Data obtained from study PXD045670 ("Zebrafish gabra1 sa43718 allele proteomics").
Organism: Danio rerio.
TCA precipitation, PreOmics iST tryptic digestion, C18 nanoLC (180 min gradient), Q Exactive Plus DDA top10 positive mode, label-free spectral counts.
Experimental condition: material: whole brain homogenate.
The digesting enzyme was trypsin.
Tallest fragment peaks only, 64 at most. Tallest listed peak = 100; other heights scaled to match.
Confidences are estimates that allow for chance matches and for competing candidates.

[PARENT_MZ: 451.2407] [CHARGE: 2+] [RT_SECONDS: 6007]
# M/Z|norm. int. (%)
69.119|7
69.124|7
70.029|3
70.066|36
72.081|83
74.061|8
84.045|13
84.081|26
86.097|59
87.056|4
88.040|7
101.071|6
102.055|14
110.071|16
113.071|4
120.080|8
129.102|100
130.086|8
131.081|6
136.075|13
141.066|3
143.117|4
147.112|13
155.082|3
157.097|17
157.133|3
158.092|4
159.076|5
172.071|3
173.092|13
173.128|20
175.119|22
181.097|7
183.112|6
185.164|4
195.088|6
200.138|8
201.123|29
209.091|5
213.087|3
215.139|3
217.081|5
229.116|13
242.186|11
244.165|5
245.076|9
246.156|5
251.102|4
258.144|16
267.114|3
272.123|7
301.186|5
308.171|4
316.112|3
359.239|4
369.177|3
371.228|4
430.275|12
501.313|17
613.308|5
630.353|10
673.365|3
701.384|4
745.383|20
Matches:
- GVDEAALAR (99%)
Elemental formula: C37H64N12O14; Monoisotopic mass: 900.4665 Da; Error: +0.4 ppm; Intensity explained: 53%; Backbone bonds with an ion: 7 of 8; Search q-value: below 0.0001; Order not fixed by the main ion series: G1-V2
Fragment assignments: 72.081 = V immonium, 84.045 = E-H2O immonium, 86.097 = L/I immonium, 88.040 = D immonium, 102.055 = E immonium, 129.102 = a2, 157.097 = b2, 158.092 = y1-NH3, 175.119 = y1, 217.081 = int. DE-CO, 245.076 = int. DE, 246.156 = y2, 272.123 = b3, 316.112 = int. DEA, 359.239 = y3, 430.275 = y4, 501.313 = y5, 630.353 = y6, 745.383 = y7